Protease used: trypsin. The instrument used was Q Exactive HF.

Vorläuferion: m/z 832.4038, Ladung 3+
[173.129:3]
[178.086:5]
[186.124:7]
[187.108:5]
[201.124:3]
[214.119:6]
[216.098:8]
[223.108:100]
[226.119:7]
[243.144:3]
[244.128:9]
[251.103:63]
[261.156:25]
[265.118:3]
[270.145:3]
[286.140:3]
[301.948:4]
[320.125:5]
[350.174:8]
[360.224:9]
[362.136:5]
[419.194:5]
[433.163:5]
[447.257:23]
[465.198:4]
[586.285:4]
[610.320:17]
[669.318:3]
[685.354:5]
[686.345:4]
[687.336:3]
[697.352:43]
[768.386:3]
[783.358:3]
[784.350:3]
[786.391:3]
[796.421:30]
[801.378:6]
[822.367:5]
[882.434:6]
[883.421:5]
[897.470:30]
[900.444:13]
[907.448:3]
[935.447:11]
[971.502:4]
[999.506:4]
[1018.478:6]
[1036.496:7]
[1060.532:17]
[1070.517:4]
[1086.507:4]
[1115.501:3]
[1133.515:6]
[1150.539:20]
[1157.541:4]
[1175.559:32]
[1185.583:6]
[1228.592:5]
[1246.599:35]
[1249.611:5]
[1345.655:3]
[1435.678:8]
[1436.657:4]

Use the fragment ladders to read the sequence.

Precursor record: m/z 832.4038 | charge 3+ | neutral mass 2494.190 Da.

Stepping through the y ions from the C-terminus, beginning from water plus a proton (19.018):
y2 261.156: +242.138 = tentatively E + L/I, or K + N, order unknown
y3 360.224: +99.068 = V
y4 447.257: +87.033 = S
y5 610.320: +163.063 = Y
y6 697.352: +87.032 = S
y7 796.421: +99.069 = V
y8 897.470: +101.049 = T
y9 1060.532: +163.062 = Y
y10 1175.559: +115.027 = D
y11 1246.599: +71.040 = A
y12 1345.655: +99.056 = V
From the final y ion to the full peptide (MH+): 1149.54 = residues left unassigned

b series, read from the N-terminus, starting from a proton (1.007):
b2 251.103: +250.096 = tentatively C + F, or S + Y, order unknown
b3 350.174: +99.071 = V
b4 465.198: +115.024 = D
b? 822.367: +357.169 = residues left unassigned
b? 935.447: +113.080 = L/I
b? 1036.496: +101.049 = T
b? 1150.539: +114.043 = N
b? 1249.611: +99.072 = V
b? 1435.678: +186.067 = tentatively W, or A + D, or E + G, order unknown

From these steps alone: [250.096 Da]VD[357.169 Da]LTNVADYTVSYSV[242.138 Da]. Leu and Ile weigh the same, so both are written L.

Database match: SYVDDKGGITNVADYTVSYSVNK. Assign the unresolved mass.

SY weighs 250.095, for the gap of 250.096.
DKGG weighs 357.165, for the gap of 357.169.
NK weighs 242.138, for the gap of 242.138.
Whole peptide: calculated 2494.186 Da, measured 2494.190.

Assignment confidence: 99%
Peak assignments:
ion	m/z
a2	223.11
b2	251.10
y6	697.35
y11	1246.60
y10	1175.56
y8	897.47
y7	796.42
y2	261.16
y4	447.26
b11	1150.54
y5	610.32
y9	1060.53
b9	935.45
y2-17	244.13
y3	360.22
internal-TN	216.10
b3	350.17
b14	1435.68
internal-KG	186.12
b10	1036.50
internal-NV	214.12
b11-17	1133.52
b10-18	1018.48
internal-VS	187.11
b12	1249.61
y11-18	1228.59
b8	822.37
y10-18	1157.54
b4	465.20
internal-VAD	286.14
y12	1345.66
internal-YT	265.12
internal-TV	201.12
internal-TV-28	173.13
y2-18	243.14
a9	907.45